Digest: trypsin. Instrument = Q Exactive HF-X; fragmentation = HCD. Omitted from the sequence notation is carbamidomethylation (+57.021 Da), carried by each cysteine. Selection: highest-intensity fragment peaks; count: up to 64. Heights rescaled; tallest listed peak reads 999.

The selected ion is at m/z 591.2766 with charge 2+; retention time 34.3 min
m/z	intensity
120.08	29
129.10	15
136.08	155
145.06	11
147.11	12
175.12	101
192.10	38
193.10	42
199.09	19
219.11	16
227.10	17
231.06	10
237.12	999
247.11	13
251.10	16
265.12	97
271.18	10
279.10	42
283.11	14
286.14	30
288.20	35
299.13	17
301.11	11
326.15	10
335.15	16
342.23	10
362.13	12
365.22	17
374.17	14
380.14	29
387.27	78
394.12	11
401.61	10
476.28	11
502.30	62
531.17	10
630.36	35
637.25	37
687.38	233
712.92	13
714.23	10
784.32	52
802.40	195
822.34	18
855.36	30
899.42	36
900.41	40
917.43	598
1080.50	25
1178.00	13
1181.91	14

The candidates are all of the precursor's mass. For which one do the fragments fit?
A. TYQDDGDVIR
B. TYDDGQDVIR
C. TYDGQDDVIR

B (TYDDGQDVIR). b and y ions with a match: 7 for A, 11 for B and 9 for C.

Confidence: secure, 99%
Peak identities:
m/z 136.08: Imm-Y
m/z 175.12: y1
m/z 231.06: DD internal
m/z 237.12: a2
m/z 247.11: b2-H2O
m/z 251.10: YD-CO internal
m/z 265.12: b2
m/z 271.18: y2-NH3
m/z 279.10: YD internal
m/z 288.20: y2
m/z 301.11: DGQ internal
m/z 362.13: b3-H2O
m/z 380.14: b3
m/z 387.27: y3
m/z 394.12: YDD internal
m/z 502.30: y4
m/z 630.36: y5
m/z 687.38: y6
m/z 802.40: y7
m/z 899.42: y8-H2O
m/z 900.41: y8-NH3
m/z 917.43: y8
m/z 1080.50: y9